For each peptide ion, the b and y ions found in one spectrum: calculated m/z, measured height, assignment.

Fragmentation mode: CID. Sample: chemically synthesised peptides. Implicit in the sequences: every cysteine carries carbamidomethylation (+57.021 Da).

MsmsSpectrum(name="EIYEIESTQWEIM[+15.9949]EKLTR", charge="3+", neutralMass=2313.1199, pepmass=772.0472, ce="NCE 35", mzs=[243.134, 276.167, 389.251, 397.215, 406.197, 453.758, 517.346, 518.279, 535.240, 611.318, 646.388, 648.324, 675.348, 725.872, 793.424, 833.909, 890.451, 906.508, 954.972, 1035.550, 1036.504], intensities=[20, 20, 30, 20, 60, 20, 290, 80, 60, 100, 10, 40, 90, 90, 10, 1000, 600, 20, 450, 20, 680], ann=["b(2)", "y(2)", "y(3)", "y(6)++", "b(3)", "y(7)++", "y(4)", "y(8)++", "b(4)", "y(9)++", "y(5)", "b(5)", "y(10)++", "y(11)++", "y(6)", "y(13)++", "y(14)++", "y(7)", "y(15)++", "y(8)", "y(16)++"])

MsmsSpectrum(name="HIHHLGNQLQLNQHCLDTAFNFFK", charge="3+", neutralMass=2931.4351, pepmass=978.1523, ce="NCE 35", mzs=[294.181, 388.209, 405.212, 441.250, 469.241, 495.240, 525.268, 555.293, 589.812, 631.797, 638.352, 646.355, 695.374, 700.327, 702.361, 703.376, 764.356, 767.405, 773.398, 809.417, 821.378, 835.935, 874.446, 877.920, 915.950, 937.475, 941.949, 989.473, 998.491, 1030.006, 1050.559, 1062.520, 1080.529, 1102.557, 1116.048, 1119.542, 1148.052, 1178.618, 1189.582, 1204.594, 1246.604, 1262.587, 1273.124, 1291.702, 1320.138, 1341.653, 1393.672, 1398.195, 1399.646, 1405.745, 1527.705, 1533.803, 1641.748, 1754.832], intensities=[40, 53, 13, 67, 93, 27, 120, 93, 107, 40, 240, 107, 107, 147, 147, 93, 107, 280, 107, 53, 267, 173, 520, 387, 280, 147, 147, 147, 53, 507, 160, 80, 67, 227, 107, 67, 760, 160, 293, 640, 333, 333, 854, 107, 280, 1000, 200, 40, 253, 80, 53, 67, 80, 27], ann=["y(2)", "b(3)", "b(7)++", "y(3)", "b(8)++", "y(8)++", "b(4)", "y(4)", "b(10)++", "y(10)++", "b(5)", "b(11)++", "b(6)", "y(11)++", "y(5)", "b(12)++", "y(12)++", "b(13)++", "y(6)", "b(7)", "y(13)++", "b(14)++", "y(7)", "y(14)++", "b(15)++", "b(8)", "y(15)++", "y(8)", "y(16)++", "b(17)++", "b(9)", "y(17)++", "b(18)++", "y(9)", "b(19)++", "y(18)++", "y(19)++", "b(10)", "b(20)++", "y(20)++", "b(21)++", "y(10)", "y(21)++", "b(11)", "b(22)++", "y(22)++", "b(23)++", "y(23)++", "y(11)", "b(12)", "y(12)", "b(13)", "y(13)", "y(14)"])

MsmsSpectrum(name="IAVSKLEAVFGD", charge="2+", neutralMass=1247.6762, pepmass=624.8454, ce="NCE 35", mzs=[185.128, 191.066, 284.197, 338.135, 371.229, 437.203, 456.282, 483.251, 499.324, 508.240, 529.816, 532.785, 558.327, 568.303, 612.408, 637.283, 741.451, 750.367, 812.488, 878.462, 911.556, 965.494, 1058.625, 1064.562, 1135.599], intensities=[30, 20, 30, 490, 20, 110, 50, 20, 70, 330, 240, 180, 450, 160, 90, 70, 390, 70, 150, 40, 1000, 150, 130, 140, 20], ann=["b(2)", "y(2)", "b(3)", "y(3)", "b(4)", "y(4)", "b(9)++", "y(9)++", "b(5)", "y(5)", "b(10)++", "y(10)++", "b(11)++", "y(11)++", "b(6)", "y(6)", "b(7)", "y(7)", "b(8)", "y(8)", "b(9)", "y(9)", "b(10)", "y(10)", "y(11)"])

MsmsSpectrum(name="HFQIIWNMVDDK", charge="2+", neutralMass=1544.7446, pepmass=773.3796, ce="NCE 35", mzs=[262.140, 285.135, 377.167, 413.193, 470.245, 476.235, 510.745, 526.277, 535.766, 585.300, 607.276, 639.361, 642.813, 700.327, 704.850, 721.319, 825.441, 907.398, 939.484, 1020.482, 1070.524, 1133.566, 1169.592, 1261.625, 1284.619, 1399.646, 1408.693], intensities=[150, 400, 180, 130, 10, 110, 10, 340, 10, 10, 110, 470, 40, 10, 120, 310, 230, 760, 100, 770, 180, 620, 270, 1000, 360, 160, 300], ann=["y(2)", "b(2)", "y(3)", "b(3)", "b(7)++", "y(4)", "y(8)++", "b(4)", "b(8)++", "b(9)++", "y(5)", "b(5)", "b(10)++", "b(11)++", "y(11)++", "y(6)", "b(6)", "y(7)", "b(7)", "y(8)", "b(8)", "y(9)", "b(9)", "y(10)", "b(10)", "b(11)", "y(11)"])